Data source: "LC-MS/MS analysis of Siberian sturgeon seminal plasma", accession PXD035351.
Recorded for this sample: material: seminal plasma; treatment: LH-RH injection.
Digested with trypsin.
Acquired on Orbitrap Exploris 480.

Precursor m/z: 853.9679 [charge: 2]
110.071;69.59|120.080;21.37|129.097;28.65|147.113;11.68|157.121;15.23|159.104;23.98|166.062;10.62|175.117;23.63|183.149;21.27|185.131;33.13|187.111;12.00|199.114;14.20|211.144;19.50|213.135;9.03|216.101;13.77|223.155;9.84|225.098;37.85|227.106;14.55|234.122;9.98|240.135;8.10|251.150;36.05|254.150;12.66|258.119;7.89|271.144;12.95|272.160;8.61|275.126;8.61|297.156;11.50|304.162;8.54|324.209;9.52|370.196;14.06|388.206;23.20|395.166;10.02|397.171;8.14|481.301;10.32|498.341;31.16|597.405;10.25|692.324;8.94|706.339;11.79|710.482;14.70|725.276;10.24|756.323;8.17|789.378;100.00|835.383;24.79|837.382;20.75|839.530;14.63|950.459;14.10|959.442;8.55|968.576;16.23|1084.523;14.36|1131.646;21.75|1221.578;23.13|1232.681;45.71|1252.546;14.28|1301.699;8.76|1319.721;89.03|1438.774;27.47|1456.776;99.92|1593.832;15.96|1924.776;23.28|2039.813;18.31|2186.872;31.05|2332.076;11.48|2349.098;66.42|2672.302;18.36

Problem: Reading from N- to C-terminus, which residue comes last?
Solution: Residue: arginine (R).

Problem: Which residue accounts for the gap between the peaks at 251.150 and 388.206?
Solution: Delta = 137.056; match: histidine (H) (residue mass 137.059).

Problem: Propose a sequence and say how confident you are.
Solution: LHHSTYEELVPLIR
Probability: 99%

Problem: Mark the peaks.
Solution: y1 175.117; y4 498.341; y5 597.405; y6 710.482; y7 839.530; y8 968.576; y9 1131.646; y10 1232.681; y11 1319.721; y12 1456.776; y13 1593.832; b2 251.150; b3 388.206; y11-H2O 1301.699; y12-H2O 1438.774; b3-H2O 370.196; a2 223.155; internal-PL-CO 183.149; internal-PL 211.144; internal-HS 225.098; internal-HH 275.126; imm(H) 110.071

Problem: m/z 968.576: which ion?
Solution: What appears at m/z 968.576 is y8, namely the last 8 residues (EELVPLIR), charge 1+.

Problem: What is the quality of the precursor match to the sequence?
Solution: Expected m/z 853.9649; deviation +3.6 ppm.

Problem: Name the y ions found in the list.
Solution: y1, y4, y5, y6, y7, y8, y9, y10, y11, y12 and y13.

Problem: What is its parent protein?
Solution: Serum albumin 2 (EOD39_11471, A0A662YVA5, Acipenser ruthenus), residues 94 to 107 (other genes whose proteins hold it: 1).